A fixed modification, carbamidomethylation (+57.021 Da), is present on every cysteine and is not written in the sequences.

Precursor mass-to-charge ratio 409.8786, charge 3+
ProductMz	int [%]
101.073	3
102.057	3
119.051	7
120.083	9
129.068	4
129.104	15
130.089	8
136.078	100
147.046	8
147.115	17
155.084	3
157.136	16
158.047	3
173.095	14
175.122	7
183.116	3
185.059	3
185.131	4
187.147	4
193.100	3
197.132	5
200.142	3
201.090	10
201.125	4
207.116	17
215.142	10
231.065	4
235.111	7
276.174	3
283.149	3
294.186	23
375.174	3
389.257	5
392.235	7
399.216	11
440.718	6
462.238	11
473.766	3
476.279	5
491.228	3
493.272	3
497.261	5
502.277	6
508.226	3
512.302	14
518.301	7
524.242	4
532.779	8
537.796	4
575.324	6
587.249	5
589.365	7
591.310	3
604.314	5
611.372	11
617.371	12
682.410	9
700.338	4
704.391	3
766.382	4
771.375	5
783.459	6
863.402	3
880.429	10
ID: YAINNKDDFK [very strong, 99%]
Modifications: none; Molecular formula: C55H82N14O18; Calculated monoisotopic mass: 1226.5932 Da; Mass error: +16.9 ppm
Identified fragments:
y(1) +K 147.115
y(2) +F 294.186
y(4) +DD 524.242
y(6) +NK 766.382
y(7) +N 880.429
y(7)^2+ 440.718
y(8)^2+ +I 497.261
y(9)^2+ +A 532.779
b(2) +YA 235.111
b(4) +IN 462.238
y(1)-18 129.104
y(1)-17 130.089
y(2)-18 276.174
y(7)-17 863.402
a(2) 207.116
AI-28 internal 157.136
AI internal 185.131
DD internal 231.065
immonium F 120.083
immonium Y 136.078

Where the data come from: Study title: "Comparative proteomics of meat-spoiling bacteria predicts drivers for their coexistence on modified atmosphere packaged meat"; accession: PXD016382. Digestion protease: trypsin. Data were collected with HCD fragmentation on Q Exactive HF-X.